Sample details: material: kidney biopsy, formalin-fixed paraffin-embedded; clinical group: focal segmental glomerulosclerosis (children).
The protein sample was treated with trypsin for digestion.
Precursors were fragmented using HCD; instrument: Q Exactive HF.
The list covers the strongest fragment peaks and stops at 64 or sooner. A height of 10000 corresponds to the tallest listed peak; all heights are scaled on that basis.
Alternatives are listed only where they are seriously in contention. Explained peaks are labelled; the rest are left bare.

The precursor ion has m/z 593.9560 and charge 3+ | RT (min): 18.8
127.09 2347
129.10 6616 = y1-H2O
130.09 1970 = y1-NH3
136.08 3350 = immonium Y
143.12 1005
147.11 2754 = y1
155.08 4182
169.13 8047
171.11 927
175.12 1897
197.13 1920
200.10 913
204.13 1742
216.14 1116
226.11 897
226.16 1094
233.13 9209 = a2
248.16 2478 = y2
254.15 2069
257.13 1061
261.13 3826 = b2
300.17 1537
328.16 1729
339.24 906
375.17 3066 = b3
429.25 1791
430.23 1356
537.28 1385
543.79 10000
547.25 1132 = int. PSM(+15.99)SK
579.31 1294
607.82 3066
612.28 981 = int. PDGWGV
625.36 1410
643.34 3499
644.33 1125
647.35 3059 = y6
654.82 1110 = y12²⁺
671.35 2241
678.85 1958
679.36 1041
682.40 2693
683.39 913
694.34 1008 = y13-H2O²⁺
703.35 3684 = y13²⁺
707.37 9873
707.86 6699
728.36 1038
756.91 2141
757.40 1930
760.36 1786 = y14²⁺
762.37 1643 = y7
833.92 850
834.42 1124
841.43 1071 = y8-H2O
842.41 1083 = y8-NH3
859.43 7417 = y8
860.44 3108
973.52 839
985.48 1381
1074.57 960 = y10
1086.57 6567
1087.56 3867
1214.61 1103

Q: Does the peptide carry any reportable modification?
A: Yes, the peptide carries oxidation on M6.

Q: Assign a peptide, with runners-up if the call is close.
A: PYNPSM(+15.99)SKPDGWGVTK (0.95)

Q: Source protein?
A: Betaine--homocysteine S-methyltransferase 1 (BHMT, Q93088), residues 362 to 377.